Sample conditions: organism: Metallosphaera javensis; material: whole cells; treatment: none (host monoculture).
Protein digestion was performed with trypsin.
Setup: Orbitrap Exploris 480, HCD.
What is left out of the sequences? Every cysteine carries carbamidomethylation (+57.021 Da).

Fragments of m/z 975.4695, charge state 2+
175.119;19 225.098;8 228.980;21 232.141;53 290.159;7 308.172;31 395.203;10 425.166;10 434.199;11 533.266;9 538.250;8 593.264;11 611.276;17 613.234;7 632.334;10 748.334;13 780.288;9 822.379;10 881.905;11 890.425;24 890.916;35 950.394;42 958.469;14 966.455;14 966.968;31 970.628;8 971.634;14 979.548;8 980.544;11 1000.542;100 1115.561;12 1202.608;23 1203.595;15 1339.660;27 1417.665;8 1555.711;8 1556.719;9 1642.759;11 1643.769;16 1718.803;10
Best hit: AVHSSEHSDPTGIVVSDGR, very strong, 99%
Chemical formula: C80H128N26O31; Calculated monoisotopic mass: 1948.9239 Da; Bond coverage: 12 of 18; Order not fixed by the main ion series: A1-V2, S5-E6, P10-I13, S16-D17
Peak identities: 1000.542: y(10) | 232.141: y(2) | 950.394: b(9) | 966.968: parent-NH3(2+) | 308.172: b(3) | 1339.660: y(13) | 890.425: y(17)(2+) | 1202.608: y(12) | 175.119: y(1) | 611.276: b(6) | 1643.769: y(16) M+1 | 966.455: parent-H2O(2+) | 748.334: b(7) | 1115.561: y(11) | 593.264: b(6)-H2O | 434.199: y(4) | 1642.759: y(16) | 881.905: y(17)-NH3(2+) | 632.334: y(6) | 1718.803: b(17) | 395.203: b(4) | 1556.719: y(15) M+1 | 533.266: y(5) | 1555.711: y(15) | 225.098: HS internal | 1417.665: b(14) | 290.159: b(3)-H2O